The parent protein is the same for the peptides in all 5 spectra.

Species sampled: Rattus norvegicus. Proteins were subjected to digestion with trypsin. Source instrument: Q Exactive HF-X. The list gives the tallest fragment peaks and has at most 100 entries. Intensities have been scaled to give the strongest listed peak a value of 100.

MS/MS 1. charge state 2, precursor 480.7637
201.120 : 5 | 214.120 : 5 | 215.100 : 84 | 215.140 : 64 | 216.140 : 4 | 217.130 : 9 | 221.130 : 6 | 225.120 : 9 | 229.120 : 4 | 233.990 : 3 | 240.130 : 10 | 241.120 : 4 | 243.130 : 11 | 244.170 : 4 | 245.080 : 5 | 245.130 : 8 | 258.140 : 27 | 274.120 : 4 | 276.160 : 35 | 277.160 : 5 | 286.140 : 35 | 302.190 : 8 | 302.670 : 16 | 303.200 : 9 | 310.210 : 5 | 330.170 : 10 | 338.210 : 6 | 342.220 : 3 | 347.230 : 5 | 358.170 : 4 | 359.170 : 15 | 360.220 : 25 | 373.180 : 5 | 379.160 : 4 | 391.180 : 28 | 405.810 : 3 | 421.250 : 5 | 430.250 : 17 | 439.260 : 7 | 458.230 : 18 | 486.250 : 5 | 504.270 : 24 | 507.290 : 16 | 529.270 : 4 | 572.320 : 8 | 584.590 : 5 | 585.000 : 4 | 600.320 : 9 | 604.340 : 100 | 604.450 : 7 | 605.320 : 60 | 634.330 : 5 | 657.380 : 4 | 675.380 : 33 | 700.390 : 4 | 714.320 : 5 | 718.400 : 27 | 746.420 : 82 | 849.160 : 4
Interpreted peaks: b2+ 215.100; a3+ 258.140; b3+ 286.140; y6++ 302.670; y3+ 303.200; PFGG internal 359.170; y4+ 360.220; y5+ 507.290; y6+ 604.340; y7+ 675.380; y8+ 746.420
Peptide call: DVAAPFGGVK (confidence 99%)

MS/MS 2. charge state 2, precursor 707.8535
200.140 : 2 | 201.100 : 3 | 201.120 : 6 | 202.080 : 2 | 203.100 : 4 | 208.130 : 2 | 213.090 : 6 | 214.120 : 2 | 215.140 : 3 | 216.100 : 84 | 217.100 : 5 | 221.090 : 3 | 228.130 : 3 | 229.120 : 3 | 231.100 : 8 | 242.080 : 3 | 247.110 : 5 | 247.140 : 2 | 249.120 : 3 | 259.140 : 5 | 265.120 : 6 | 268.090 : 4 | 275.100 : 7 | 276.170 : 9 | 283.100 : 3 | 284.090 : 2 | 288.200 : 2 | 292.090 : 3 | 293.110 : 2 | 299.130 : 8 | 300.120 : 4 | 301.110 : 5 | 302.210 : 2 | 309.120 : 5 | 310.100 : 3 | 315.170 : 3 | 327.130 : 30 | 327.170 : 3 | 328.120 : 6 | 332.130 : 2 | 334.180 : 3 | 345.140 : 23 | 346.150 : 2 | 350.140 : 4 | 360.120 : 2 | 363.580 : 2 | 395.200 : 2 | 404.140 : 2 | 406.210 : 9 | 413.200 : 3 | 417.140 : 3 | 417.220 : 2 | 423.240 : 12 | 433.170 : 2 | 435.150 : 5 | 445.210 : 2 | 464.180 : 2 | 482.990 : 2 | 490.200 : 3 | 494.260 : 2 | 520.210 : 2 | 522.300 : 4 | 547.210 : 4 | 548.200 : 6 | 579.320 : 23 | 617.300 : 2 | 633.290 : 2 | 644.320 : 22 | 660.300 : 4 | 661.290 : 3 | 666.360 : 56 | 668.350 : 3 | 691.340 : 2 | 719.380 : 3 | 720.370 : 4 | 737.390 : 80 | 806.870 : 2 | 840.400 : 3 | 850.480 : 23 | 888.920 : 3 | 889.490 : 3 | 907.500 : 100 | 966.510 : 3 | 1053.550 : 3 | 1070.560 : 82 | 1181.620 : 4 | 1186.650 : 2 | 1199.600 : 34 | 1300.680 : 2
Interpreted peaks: b2+ 216.100; YG internal 221.090; y2-NH3+ 259.140; y2+ 276.170; b3-H2O+ 327.130; b3-NH3+ 328.120; b3+ 345.140; y3-NH3+ 406.210; y3+ 423.240; b4-H2O+ 490.200; y4+ 522.300; b5-H2O+ 547.210; b5-NH3+ 548.200; y5+ 579.320; b6-H2O+ 660.300; b6-NH3+ 661.290; y6+ 666.360; y7-H2O+ 719.380; y7-NH3+ 720.370; y7+ 737.390; y8+ 850.480; y9-H2O+ 889.490; y9+ 907.500; y10-NH3+ 1053.550; y10+ 1070.560; y11+ 1199.600
Peptide call: NTEYGLASGVFTR (confidence 99%)

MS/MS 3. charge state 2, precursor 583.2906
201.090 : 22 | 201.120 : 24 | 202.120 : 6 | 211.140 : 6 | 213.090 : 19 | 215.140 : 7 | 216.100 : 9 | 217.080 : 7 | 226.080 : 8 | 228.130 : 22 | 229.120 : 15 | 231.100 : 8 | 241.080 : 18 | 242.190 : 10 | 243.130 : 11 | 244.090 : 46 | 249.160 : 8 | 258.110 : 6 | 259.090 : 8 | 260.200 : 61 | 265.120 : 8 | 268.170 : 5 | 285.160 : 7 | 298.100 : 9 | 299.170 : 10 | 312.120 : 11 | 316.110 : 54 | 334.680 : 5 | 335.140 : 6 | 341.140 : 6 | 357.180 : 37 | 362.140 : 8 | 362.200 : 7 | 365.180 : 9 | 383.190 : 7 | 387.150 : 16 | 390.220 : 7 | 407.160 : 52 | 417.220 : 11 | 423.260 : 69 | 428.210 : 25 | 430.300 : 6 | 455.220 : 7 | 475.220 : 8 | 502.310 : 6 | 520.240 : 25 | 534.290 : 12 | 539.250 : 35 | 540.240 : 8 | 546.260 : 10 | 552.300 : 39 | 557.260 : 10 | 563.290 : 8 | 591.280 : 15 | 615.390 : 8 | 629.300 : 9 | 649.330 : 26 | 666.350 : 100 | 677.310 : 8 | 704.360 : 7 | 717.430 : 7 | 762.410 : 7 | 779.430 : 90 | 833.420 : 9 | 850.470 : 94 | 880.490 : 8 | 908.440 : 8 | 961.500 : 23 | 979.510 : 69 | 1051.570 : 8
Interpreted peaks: y2+ 260.200; b3-H2O+ 298.100; ALN internal 299.170; b3+ 316.110; LNE internal 357.180; b4+ 387.150; y6++ 390.220; y7-NH3++ 417.220; y3+ 423.260; LNEY internal 520.240; y4-H2O+ 534.290; y9-NH3++ 546.260; y4+ 552.300; y5-NH3+ 649.330; y5+ 666.350; y6-NH3+ 762.410; y6+ 779.430; y7+ 850.470; y8-H2O+ 961.500; y8+ 979.510
Peptide call: GEEALNEYLK (confidence 99%)

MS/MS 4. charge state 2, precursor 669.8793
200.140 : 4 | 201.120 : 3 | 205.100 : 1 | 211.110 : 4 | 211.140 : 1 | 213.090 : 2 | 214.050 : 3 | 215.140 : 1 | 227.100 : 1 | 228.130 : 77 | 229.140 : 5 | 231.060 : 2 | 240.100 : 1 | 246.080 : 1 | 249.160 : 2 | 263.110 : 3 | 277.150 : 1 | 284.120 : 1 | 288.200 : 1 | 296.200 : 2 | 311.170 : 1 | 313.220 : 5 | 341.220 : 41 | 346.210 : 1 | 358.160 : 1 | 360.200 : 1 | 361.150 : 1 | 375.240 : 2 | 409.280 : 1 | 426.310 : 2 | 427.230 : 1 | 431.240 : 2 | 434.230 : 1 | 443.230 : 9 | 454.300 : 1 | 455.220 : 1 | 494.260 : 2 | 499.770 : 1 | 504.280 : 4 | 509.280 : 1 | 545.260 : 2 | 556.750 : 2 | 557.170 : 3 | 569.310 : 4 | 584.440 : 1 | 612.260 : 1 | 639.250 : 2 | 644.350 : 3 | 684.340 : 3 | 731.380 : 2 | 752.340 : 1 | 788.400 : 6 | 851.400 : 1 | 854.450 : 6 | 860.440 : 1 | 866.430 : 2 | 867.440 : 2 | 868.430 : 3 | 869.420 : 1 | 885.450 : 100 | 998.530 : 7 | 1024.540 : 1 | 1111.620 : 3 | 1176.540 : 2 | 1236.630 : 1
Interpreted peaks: a2+ 200.140; b2-NH3+ 211.110; b2+ 228.130; a3+ 313.220; b3+ 341.220; y3+ 360.200; a4+ 426.310; y4+ 431.240; y10-H2O++ 434.230; y10++ 443.230; b4+ 454.300; y11++ 499.770; y7+ 644.350; y8+ 731.380; y9+ 788.400; y10-H2O+ 867.440; y10-NH3+ 868.430; y10+ 885.450; y11+ 998.530; y12+ 1111.620
Peptide call: INIIPGSGGVAGQR (confidence 99%)

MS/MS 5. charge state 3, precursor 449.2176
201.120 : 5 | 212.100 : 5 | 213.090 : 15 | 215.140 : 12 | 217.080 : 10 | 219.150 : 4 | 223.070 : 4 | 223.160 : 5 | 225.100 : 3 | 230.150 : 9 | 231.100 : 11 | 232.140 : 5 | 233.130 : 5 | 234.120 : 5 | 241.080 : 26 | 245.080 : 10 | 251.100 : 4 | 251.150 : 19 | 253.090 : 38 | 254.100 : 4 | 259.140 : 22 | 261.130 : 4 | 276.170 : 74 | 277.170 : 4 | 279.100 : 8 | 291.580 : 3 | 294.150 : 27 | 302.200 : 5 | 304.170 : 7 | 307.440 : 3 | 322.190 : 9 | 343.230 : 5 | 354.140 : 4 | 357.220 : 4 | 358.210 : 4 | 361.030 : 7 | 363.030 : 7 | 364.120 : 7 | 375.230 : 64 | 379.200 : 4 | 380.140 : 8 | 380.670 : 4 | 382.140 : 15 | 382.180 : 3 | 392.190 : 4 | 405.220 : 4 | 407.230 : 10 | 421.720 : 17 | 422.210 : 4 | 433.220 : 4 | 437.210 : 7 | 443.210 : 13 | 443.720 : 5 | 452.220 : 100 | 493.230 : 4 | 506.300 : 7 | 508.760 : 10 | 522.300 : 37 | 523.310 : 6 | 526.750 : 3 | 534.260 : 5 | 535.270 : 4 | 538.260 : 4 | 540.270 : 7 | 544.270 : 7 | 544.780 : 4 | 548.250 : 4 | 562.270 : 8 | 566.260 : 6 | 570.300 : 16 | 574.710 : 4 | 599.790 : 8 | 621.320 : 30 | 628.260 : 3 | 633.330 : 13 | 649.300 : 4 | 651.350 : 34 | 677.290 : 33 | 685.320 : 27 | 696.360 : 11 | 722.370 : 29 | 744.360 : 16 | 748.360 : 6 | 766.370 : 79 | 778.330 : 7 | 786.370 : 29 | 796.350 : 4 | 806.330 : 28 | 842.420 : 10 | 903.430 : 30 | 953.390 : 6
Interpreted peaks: a2+ 231.100; b2-H2O+ 241.080; IH internal 251.150; HD internal 253.090; y2-NH3+ 259.140; y2+ 276.170; y3-H2O+ 357.220; y3-NH3+ 358.210; y3+ 375.230; AIHD internal 437.210; b4+ 443.210; y7++ 452.220; y8++ 508.760; y4+ 522.300; y9-H2O++ 535.270; y9++ 544.270; b5-H2O+ 562.270; y10-H2O++ 599.790; y5-H2O+ 633.330; y5+ 651.350; b6-H2O+ 677.290; y6-H2O+ 748.360; y6+ 766.370; b7-H2O+ 806.330; y7+ 903.430; b8-H2O+ 953.390
Peptide call: EEAIHDEFVTR (confidence 99%)

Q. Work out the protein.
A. 10-formyltetrahydrofolate dehydrogenase (Aldh1l2, A0A8I5ZRH3).

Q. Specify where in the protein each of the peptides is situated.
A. INIIPGSGGVAGQR (644-657), EEAIHDEFVTR (737-747), NTEYGLASGVFTR (850-862), DVAAPFGGVK (888-897), GEEALNEYLK (906-915).

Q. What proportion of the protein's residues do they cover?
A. Out of 923 residues, 58; that is 6%.